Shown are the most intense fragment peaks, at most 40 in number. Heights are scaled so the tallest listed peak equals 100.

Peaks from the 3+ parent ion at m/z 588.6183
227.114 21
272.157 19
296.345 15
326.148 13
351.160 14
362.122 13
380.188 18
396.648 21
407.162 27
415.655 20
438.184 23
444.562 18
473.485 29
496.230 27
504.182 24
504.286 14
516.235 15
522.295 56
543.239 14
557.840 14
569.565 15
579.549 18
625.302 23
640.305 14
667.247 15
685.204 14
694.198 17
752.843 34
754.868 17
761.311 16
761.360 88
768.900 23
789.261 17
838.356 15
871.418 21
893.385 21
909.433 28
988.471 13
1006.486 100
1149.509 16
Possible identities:
1) EIGDTNKPGNTDFSIR 0.90
Modified residues: none | Mass error: -8.8 ppm | Share of listed intensity explained: 37% | Backbone bonds with an ion: 4 of 15
Explained peaks: a3 (272.157); y4-H2O (504.286); y4 (522.295); y14-NH3++ (752.843); y14++ (761.360); y8 (909.433); y9-H2O (988.471); y9 (1006.486)

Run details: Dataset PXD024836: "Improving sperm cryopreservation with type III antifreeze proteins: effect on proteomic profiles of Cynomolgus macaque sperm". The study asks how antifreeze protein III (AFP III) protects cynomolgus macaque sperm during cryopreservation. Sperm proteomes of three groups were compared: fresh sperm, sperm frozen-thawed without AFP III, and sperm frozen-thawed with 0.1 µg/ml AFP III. The sample: organism: Macaca fascicularis; material: sperm. The peptides result from digestion with trypsin. Tandem mass spectra were obtained on timsTOF Pro.